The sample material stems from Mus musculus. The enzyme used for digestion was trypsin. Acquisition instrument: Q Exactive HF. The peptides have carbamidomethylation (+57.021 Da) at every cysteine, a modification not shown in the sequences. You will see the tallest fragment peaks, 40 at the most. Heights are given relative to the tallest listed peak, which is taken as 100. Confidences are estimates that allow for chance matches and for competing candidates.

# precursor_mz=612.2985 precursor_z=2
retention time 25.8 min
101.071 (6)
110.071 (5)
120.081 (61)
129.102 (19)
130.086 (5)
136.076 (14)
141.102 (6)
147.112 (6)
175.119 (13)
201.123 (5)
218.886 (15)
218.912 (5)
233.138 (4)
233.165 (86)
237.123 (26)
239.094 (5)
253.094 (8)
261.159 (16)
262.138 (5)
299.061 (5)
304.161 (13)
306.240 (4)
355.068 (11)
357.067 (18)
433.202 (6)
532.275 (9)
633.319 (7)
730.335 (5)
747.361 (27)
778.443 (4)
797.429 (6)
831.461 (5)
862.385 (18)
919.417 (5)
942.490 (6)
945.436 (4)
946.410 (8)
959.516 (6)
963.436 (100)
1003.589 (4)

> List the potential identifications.
FITDNTVEER - 0.99

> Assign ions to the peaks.
120.081 Imm-F; 175.119 y1+; 201.123 internal-TV; 233.165 a2+; 261.159 b2+; 304.161 y2+; 433.202 y3+; 532.275 y4+; 633.319 y5+; 730.335 y6-NH3+; 747.361 y6+; 862.385 y7+; 945.436 y8-H2O+; 946.410 y8-NH3+; 963.436 y8+

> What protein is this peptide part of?
SWI/SNF-related matrix-associated actin-dependent regulator of chromatin subfamily A member 5 (Smarca5, Q91ZW3), residues 606 to 615.